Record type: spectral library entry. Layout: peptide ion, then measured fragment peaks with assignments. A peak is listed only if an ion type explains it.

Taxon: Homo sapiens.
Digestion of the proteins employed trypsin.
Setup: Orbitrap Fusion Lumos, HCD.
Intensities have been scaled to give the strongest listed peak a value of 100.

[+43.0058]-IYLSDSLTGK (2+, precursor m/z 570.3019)
• 136.076 / 100 "Y immonium"
• 707.359 / 94 "y7"
• 129.103 / 85 "a1"
• 820.444 / 72 "y8"
• 983.507 / 54 "y9"
• 157.098 / 41 "b1"
• 320.161 / 41 "b2"
• 305.183 / 38 "y3"
• 249.160 / 32 "int YL-CO"
• 505.300 / 26 "y5"
• 620.326 / 21 "y6"
• 277.155 / 18 "int YL"
• 204.135 / 15 "y2"
• 689.350 / 8 "y7-H2O"
• 418.267 / 8 "y4"
• 802.435 / 7 "y8-H2O"
• 201.124 / 7 "int LS"
• 965.497 / 7 "y9-H2O"
• 290.099 / 7 "int SDS"
• 147.113 / 6 "y1"
• 403.184 / 6 "int LSDS"
• 433.246 / 5 "b3"
• 287.172 / 4 "y3-H2O"
• 173.129 / 4 "int LS-CO"
• 364.187 / 4 "int YLS"
• 272.089 / 3 "int SDS-H2O"
• 186.124 / 3 "y2-H2O"
• 215.139 / 3 "int LT"
Match confidence: probable

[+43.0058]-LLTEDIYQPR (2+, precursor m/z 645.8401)
• 1021.497 / 100 "y8"
• 791.406 / 76 "y6"
• 157.097 / 63 "b1"
• 563.294 / 62 "y4"
• 272.172 / 59 "y2"
• 920.448 / 59 "y7"
• 676.379 / 57 "y5"
• 129.102 / 45 "a1"
• 270.181 / 37 "b2"
• 175.119 / 33 "y1"
• 1134.582 / 27 "y9"
• 459.208 / 23 "int LTED"
• 346.125 / 22 "int TED"
• 400.231 / 21 "y3"
• 353.219 / 18 "b3-H2O"
• 255.145 / 17 "y2-NH3"
• 136.076 / 17 "Y immonium"
• 215.139 / 13 "int LT"
• 371.229 / 13 "b3"
• 187.145 / 9 "int LT-CO"
• 197.129 / 7 "int LT-H2O"
• 231.098 / 7 "int TE"
• 213.088 / 7 "int TE-H2O"
• 203.103 / 7 "int TE-CO"
• 615.301 / 6 "b5"
Match confidence: probable

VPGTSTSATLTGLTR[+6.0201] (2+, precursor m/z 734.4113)
• 1271.694 / 100 "y13"
• 925.545 / 95 "y9"
• 684.878 / 92 "y14^2+"
• 1113.623 / 83 "y11"
• 1026.593 / 71 "y10"
• 838.512 / 58 "y8"
• 767.475 / 57 "y7"
• 155.082 / 54 "int PG"
• 675.872 / 52 "y14-H2O^2+"
• 256.130 / 42 "int PGT"
• 1214.672 / 31 "y12"
• 169.134 / 30 "a2"
• 666.426 / 28 "y6"
• 553.342 / 27 "y5"
• 127.087 / 21 "int PG-CO"
• 238.119 / 20 "int PGT-H2O"
• 452.294 / 20 "y4"
• 197.129 / 18 "b2"
• 1368.746 / 16 "y14"
• 343.162 / 15 "int PGTS"
• 181.140 / 13 "y1"
• 355.199 / 12 "b4"
• 361.174 / 11 "int TSAT"
• 254.151 / 11 "b3"
Match confidence: secure

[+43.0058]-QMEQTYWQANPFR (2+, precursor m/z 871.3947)
• 918.461 / 100 "y7"
• 172.072 / 88 "b1"
• 419.241 / 84 "y3"
• 1081.524 / 60 "y8"
• 1182.572 / 58 "y9"
• 732.381 / 57 "y6"
• 604.322 / 49 "y5"
• 533.285 / 42 "y4"
• 643.252 / 36 "b5-H2O"
• 1310.631 / 34 "y10"
• 303.113 / 26 "b2"
• 175.119 / 25 "y1"
• 402.214 / 25 "y3-NH3"
• 286.086 / 24 "b2-NH3"
• 144.077 / 22 "a1"
• 389.150 / 20 "int MEQ"
• 1570.714 / 20 "y12"
• 432.156 / 19 "b3"
• 1439.675 / 17 "y11"
• 212.104 / 16 "int NP"
• 415.129 / 16 "b3-NH3"
• 261.091 / 15 "int ME"
• 159.092 / 14 "W immonium"
• 516.257 / 14 "y4-NH3"
• 1293.611 / 12 "y10-NH3"
• 715.356 / 10 "y6-NH3"
• 661.264 / 10 "b5"
• 240.098 / 9 "int EQ-H2O"
• 230.114 / 8 "int QT"
• 1292.619 / 7 "y10-H2O"
• 315.147 / 7 "int WQ"
• 258.109 / 6 "int EQ"
• 901.436 / 6 "y7-NH3"
• 136.076 / 6 "Y immonium"
• 371.139 / 5 "int MEQ-H2O"
• 184.109 / 5 "int NP-CO"
Match confidence: probable